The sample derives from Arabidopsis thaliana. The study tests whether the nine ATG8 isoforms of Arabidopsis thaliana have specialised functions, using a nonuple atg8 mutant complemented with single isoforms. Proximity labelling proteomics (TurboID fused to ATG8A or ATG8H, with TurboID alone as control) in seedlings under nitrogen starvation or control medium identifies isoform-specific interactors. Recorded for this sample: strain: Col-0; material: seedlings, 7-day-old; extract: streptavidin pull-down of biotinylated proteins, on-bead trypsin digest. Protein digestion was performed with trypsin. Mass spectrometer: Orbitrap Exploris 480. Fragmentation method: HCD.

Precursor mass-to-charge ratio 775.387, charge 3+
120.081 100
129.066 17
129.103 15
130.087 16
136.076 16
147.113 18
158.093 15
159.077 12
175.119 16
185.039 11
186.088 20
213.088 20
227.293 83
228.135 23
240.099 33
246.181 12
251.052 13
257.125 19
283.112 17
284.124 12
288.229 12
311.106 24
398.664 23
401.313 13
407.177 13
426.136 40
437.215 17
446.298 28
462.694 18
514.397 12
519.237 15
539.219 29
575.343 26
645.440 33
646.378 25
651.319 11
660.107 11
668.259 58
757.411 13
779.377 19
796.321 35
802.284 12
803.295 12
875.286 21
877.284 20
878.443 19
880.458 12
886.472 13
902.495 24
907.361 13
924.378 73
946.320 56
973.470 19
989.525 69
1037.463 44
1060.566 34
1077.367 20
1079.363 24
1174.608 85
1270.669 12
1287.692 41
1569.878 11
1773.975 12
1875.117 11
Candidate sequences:
  M(ox)YDLEQQIINASQQAESLVK: confident
Mods: oxidation on M1
Monoisotopic mass: 2323.1366 Da
Matched intensity: 53%
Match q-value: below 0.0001
Order taken from the database: M1-Y2, S17-L18
Interpreted peaks: y1-H2O (129.10); y1-NH3 (130.09); Imm-Y (136.08); y1 (147.11); internal NA-CO (158.09); internal AS (159.08); internal NA (186.09); internal IN (228.14); y2 (246.18); internal QQ (257.13); a2 (283.11); b2 (311.11); b3 (426.14); y4 (446.30); b4 (539.22); y5 (575.34); y6 (646.38); b5 (668.26); y7-NH3 (757.41); b6 (796.32); y8 (902.50); b7 (924.38); b8-CH4SO (973.47); y9 (989.53); b8 (1037.46); y10 (1060.57); y11 (1174.61); y12-NH3 (1270.67); y12 (1287.69)